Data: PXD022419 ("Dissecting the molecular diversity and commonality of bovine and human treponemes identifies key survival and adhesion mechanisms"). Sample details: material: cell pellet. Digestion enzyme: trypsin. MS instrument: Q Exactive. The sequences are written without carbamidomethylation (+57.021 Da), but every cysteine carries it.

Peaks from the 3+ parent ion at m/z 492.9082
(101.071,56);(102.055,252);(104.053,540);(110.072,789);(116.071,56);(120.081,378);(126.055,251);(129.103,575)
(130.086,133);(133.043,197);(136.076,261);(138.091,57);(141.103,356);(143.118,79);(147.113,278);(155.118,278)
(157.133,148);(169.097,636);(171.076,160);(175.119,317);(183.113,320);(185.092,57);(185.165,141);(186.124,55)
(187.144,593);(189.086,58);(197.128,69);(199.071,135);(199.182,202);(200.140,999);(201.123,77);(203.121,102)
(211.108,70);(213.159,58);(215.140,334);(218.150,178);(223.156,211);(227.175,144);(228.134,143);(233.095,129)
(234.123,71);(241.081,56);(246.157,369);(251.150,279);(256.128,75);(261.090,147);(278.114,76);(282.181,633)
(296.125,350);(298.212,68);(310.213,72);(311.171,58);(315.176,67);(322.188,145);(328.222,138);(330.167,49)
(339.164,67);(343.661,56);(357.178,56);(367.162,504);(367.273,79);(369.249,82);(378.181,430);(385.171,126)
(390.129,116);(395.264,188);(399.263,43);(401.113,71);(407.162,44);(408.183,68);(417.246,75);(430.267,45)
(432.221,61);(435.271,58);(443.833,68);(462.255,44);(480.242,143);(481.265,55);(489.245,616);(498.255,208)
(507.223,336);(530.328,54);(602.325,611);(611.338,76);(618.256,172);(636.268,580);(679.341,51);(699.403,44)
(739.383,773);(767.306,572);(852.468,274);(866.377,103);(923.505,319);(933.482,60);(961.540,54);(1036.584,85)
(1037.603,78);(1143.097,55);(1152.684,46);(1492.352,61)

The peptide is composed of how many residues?
Length: 13 residues.

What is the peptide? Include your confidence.
#1 ESPALLVMEECAK (very strong, 99%)

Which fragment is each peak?
y_2-H2O = 200.140, int. PAL = 282.181, y_5 = 636.268, y_1-H2O = 129.103, y_6 = 767.306, Imm-M = 104.053, b_4-H2O = 367.162, y_3 = 378.181, b_3-H2O = 296.125, y_4 = 507.223, y_1 = 147.113, a_1 = 102.055, b_5 = 498.255, Imm-C(cam) = 133.043, int. PALL = 395.264, y_2 = 218.150, y_5-H2O = 618.256, b_5-H2O = 480.242, b_2-H2O = 199.071, y_1-NH3 = 130.086, b_4 = 385.171, y_7 = 866.377, y_2-NH3 = 201.123, b_6 = 611.338, int. SPA = 256.128, int. ALL = 298.212, a_2 = 189.086, a_4 = 357.178
Probable second peptide in the scan: NLTIIALHIGGEAR, charge 3, m/z 493.29; its peaks: y_1 = 175.119, b_2 = 228.134, y_2 = 246.157, y_4 = 432.221, y_5 = 489.245, y_6 = 602.325, y_7 = 739.383, y_8 = 852.468, y_9 = 923.505, y_10 = 1036.584